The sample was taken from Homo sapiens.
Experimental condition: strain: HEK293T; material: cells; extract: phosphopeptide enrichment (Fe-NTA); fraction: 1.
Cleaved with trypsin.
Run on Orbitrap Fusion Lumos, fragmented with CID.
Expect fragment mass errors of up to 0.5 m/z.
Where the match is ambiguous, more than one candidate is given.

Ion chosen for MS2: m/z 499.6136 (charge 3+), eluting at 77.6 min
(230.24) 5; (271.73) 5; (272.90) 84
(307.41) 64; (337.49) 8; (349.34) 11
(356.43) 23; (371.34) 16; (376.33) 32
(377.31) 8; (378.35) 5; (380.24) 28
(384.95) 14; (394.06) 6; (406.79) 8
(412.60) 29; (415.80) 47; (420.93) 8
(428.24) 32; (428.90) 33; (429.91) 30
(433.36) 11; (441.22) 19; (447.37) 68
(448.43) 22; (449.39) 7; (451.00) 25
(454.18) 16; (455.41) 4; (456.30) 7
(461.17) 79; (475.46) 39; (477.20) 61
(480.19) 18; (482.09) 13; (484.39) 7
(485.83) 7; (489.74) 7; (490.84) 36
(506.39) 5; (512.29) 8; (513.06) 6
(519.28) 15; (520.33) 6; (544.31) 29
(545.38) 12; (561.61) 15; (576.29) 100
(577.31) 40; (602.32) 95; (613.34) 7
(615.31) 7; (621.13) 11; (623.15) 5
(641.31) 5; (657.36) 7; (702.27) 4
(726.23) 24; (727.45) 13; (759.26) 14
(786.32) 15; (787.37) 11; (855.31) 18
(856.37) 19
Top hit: (tmt)-AFAGPLS(ph)PAK(tmt)
How sure: 99%
PTMs: a TMT 6/10/11-plex tag on the N-terminus, phosphorylation on S7 and a TMT 6/10/11-plex tag on K10
Calculated monoisotopic mass: 1495.8206 Da
Precursor error: -1.1 ppm
Intensity explained: 53%
Backbone bonds with an ion: 7 of 9
Source protein: Ankyrin repeat and LEM domain-containing protein 2 (ANKLE2, Q86XL3)
Position in protein: 522-531
Protein's organism: Homo sapiens
Observed mass: 1495.819 Da
Residues whose order the peaks leave open: A1-A3
Annotated peaks: 272.90 y_3^2 | 307.41 y_4-98^2 | 337.49 b_5^2 | 356.43 y_4^2 | 376.33 y_1 | 377.31 y_1 M+1 | 384.95 b_6-18^2 | 394.06 b_6^2 | 412.60 y_6-98^2 or y_5^2 | 428.24 b_7-98^2 | 447.37 y_2 | 461.17 y_6^2 | 477.20 b_7^2 or b_8-98^2 | 489.74 y_7^2 | 512.29 b_9-98^2 | 519.28 b_3 | 520.33 b_3 M+1 | 544.31 y_3 | 545.38 y_3 M+1 | 561.61 b_9^2 | 576.29 b_4 | 577.31 b_4 M+1 | 613.34 y_4-98 | 786.32 b_6